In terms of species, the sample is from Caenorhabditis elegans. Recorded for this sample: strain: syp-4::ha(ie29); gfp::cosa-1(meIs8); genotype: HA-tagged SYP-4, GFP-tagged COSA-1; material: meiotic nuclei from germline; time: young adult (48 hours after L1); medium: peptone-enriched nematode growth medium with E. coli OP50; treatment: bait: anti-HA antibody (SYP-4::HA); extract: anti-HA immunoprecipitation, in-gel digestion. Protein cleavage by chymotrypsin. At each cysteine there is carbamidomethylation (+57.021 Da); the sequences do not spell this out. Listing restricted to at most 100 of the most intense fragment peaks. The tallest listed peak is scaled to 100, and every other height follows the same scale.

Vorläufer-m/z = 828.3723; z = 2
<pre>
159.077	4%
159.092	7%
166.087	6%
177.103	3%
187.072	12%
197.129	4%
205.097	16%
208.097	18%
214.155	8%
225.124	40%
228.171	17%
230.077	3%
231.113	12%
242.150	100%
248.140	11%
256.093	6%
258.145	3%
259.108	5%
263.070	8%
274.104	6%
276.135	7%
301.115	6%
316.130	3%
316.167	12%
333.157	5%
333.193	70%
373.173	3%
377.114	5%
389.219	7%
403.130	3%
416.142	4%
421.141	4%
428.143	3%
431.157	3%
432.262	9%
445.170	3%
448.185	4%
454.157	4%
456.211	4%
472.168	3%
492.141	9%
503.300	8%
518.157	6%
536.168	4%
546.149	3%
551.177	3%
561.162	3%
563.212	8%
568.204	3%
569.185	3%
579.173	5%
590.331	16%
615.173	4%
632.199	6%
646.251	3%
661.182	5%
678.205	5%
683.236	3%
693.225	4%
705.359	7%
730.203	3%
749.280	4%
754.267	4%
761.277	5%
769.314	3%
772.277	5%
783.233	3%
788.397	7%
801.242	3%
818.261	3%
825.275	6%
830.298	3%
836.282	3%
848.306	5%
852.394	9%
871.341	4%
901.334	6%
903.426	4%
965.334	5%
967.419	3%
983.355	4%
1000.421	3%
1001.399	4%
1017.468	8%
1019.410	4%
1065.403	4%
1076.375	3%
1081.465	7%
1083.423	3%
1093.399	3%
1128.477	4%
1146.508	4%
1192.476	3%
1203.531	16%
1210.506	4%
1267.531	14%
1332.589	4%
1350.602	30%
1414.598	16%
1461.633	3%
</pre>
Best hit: IQFGENDM(+15.99)DSAVKW (99%)
Modified residues: oxidation on M8
Elemental formula: C72H106N18O25S
Precursor error: +0.2 ppm
Matched intensity: 68%
Cleavages seen: 12 of 13
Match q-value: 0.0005
Protein: Elongation factor Ts, mitochondrial (tsfm-1, Q20819)
Protein positions: 49-62
Neutral mass: 1654.730 Da
Assigned peaks: 159.077 (internal SA) | 159.092 (imm W) | 187.072 (internal GE) | 205.097 (y1) | 214.155 (a2) | 225.124 (b2-NH3) | 228.171 (internal VK) | 230.077 (internal ND) | 242.150 (b2) | 248.140 (internal QF-CO) | 256.093 (internal DSA-H2O) | 258.145 (internal SAV) | 263.070 (internal DM(+15.99)) | 274.104 (internal DSA) | 276.135 (internal QF) | 301.115 (internal GEN) | 316.167 (y2-NH3) | 333.157 (internal QFG) | 333.193 (y2) | 373.173 (internal DSAV) | 377.114 (internal NDM(+15.99)) | 389.219 (b3) | 416.142 (internal GEND) | 421.141 (internal M(+15.99)DSA) | 432.262 (y3) | 448.185 (internal FGEN) | 492.141 (internal NDM(+15.99)D) | 503.300 (y4) | 590.331 (y5) | 705.359 (y6) | 788.397 (y7-CH4SO) | 852.394 (y7) | 903.426 (y8-CH4SO) | 967.419 (y8) | 1017.468 (y9-CH4SO) | 1081.465 (y9) | 1146.508 (y10-CH4SO) | 1203.531 (y11-CH4SO) | 1210.506 (y10) | 1267.531 (y11) | 1350.602 (y12-CH4SO) | 1414.598 (y12)